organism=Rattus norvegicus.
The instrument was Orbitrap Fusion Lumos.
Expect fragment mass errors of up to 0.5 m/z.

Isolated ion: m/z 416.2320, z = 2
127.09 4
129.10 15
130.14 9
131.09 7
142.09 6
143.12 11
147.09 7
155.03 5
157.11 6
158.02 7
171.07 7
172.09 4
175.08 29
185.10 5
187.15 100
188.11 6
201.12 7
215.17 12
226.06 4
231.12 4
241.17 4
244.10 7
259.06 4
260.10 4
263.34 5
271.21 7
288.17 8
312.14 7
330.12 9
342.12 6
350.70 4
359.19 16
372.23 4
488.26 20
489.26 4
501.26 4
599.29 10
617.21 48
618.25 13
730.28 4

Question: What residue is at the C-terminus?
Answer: K, that is, lysine.

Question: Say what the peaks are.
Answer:
- y2+, 288.17
- y6+, 617.21
- b2+, 215.17
- y1-H2O+, 171.07
- y2-NH3+, 271.21
- y6-H2O+, 599.29
- a2+, 187.15
- a3+, 244.10
- y3+ or b4+, 359.19
- y6+ M+1, 618.25

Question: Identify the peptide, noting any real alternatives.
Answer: TIGSNAVK[Acetyl] (confidence 0.98)

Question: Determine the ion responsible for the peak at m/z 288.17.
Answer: m/z 288.17, ion y2+, the last 2 residues (VK), charge 1+.

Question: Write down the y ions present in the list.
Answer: y2 and y6.

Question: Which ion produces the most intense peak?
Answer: Identity of m/z 187.15: a2+ - the first 2 residues (TI), charge 1+, minus CO.